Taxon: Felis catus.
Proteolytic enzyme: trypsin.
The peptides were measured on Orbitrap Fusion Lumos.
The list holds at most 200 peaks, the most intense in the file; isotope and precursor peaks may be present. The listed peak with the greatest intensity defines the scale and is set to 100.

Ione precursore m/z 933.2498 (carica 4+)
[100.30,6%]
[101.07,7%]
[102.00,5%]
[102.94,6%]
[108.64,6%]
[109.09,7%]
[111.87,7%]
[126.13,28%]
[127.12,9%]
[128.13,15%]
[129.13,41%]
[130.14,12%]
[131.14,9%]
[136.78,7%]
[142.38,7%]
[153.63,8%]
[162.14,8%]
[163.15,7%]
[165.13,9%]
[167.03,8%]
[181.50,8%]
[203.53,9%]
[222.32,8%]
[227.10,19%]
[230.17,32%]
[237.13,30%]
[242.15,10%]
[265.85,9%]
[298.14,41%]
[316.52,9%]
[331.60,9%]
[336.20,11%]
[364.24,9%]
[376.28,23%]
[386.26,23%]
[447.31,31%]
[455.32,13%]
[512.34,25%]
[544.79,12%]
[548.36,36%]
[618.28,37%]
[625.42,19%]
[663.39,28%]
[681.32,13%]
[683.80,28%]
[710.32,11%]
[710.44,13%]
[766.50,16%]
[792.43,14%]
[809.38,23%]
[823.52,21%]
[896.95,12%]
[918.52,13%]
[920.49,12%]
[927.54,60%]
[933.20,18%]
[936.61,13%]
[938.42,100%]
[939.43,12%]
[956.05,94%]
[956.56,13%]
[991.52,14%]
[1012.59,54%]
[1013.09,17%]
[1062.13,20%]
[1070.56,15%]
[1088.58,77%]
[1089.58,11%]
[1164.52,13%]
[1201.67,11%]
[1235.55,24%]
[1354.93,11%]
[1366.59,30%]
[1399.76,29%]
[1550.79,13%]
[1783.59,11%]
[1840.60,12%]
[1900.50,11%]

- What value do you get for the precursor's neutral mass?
  It is 3728.970 Da, since (m/z − 1.00728) × 4 gives that value.

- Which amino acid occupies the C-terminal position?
  Lysine, K.

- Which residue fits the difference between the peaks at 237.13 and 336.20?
  Spacing 99.07 -> valine (V), residue mass 99.07.

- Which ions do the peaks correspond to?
  y1 +K[TMT6plex] = 376.28, y2 +A = 447.31, y3 +T = 548.36, y4 +D = 663.39, y5 +E = 792.43, y7 +GA = 920.49, y8 +A = 991.52, y9 +P = 1088.58, y9(2+) = 544.79, y10 +L = 1201.67, y12 +PT = 1399.76, y14(2+) +PK[TMT6plex] = 927.54, y15(2+) +G = 956.05, y16(2+) +L = 1012.59, y17(2+) +V = 1062.13, b2 +VH = 237.13, b3 +V = 336.20, b6 +SEE = 681.32, b8 +GA = 809.38, b9 +E = 938.42, b11 +PE = 1164.52, b12 +A = 1235.55, b12(2+) = 618.28, b13 +M = 1366.59, b13(2+) = 683.80, y9-H2O = 1070.56, int. EP = 227.10, int. LQ = 242.15, int. AEP = 298.14, int. PK[TMT6plex] = 455.32, int. GPK[TMT6plex] = 512.34, int. LGPK[TMT6plex] = 625.42, int. PK[TMT6plex]PTL = 766.50, immonium Q = 101.07, cleaved tag = 230.17, reporter ion = 126.13, reporter ion = 127.12, reporter ion = 128.13, reporter ion = 129.13, reporter ion = 130.14, reporter ion = 131.14, b9 13C = 939.43, y15(2+) 13C = 956.56, y16(2+) 13C = 1013.09, y9 13C = 1089.58

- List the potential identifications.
  VHVSEEGAEPEAMLQVLGPK[TMT6plex]PTLPAGAEDTAK[TMT6plex] (very strong, 99%)

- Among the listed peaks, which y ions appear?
  y1, y2, y3, y4, y5, y7, y8, y9, y10, y12, y14, y15, y16 and y17.

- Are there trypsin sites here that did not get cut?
  No.

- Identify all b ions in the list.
  b2, b3, b6, b8, b9, b11, b12 and b13.